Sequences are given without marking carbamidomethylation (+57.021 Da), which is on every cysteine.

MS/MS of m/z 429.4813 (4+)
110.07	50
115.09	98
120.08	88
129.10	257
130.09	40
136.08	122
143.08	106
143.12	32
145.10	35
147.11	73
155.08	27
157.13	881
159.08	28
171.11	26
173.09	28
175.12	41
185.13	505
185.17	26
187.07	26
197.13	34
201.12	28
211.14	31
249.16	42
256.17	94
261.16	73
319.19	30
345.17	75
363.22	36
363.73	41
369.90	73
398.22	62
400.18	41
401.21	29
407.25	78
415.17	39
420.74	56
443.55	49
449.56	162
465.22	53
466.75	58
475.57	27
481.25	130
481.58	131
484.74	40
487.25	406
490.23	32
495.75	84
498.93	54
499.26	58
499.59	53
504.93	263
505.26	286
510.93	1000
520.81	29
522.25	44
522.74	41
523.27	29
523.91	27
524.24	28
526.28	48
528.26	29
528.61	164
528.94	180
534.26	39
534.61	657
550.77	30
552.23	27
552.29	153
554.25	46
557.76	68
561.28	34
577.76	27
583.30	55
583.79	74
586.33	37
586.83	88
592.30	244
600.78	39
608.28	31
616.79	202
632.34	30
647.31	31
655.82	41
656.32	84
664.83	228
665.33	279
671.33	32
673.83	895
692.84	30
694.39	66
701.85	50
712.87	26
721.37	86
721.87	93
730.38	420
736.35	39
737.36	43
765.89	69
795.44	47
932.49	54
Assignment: LAALYNHHTGTFKNK, probability 99%
Mods: none
Chemical formula: C78H119N23O21
Calculated mass: 1713.8951 Da
Explained intensity: 67%
Bonds covered: 11 of 14
Neutral mass: 1713.896 Da
Residues the ladder does not order: N6-H7, T11-K13
Annotated peaks:
147.11 y1
261.16 y2
319.19 y5(2+)
694.39 y6
795.44 y7
398.22 y7(2+)
932.49 y8
466.75 y8(2+)
592.30 y10(2+)
673.83 y11(2+)
449.56 y11(3+)
730.38 y12(2+)
487.25 y12(3+)
765.89 y13(2+)
510.93 y13(3+)
534.61 y14(3+)
401.21 y14(4+)
185.13 b2
256.17 b3
129.10 y1-H2O
130.09 y1-NH3
526.28 y9-H2O(2+)
583.30 y10-H2O(2+)
583.79 y10-NH3(2+)
664.83 y11-H2O(2+)
665.33 y11-NH3(2+)
721.37 y12-H2O(2+)
721.87 y12-NH3(2+)
157.13 a2
115.09 internal AA-CO
143.08 internal AA
159.08 internal TG
415.17 internal YNH
528.26 internal LYNH
552.23 internal YNHH
110.07 immonium H
120.08 immonium F
136.08 immonium Y

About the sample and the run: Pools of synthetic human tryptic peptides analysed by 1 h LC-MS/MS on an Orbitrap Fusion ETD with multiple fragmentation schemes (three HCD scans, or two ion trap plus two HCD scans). Sample details: run type: standard. Peptide fragmentation: HCD. Origin: chemical peptide synthesis.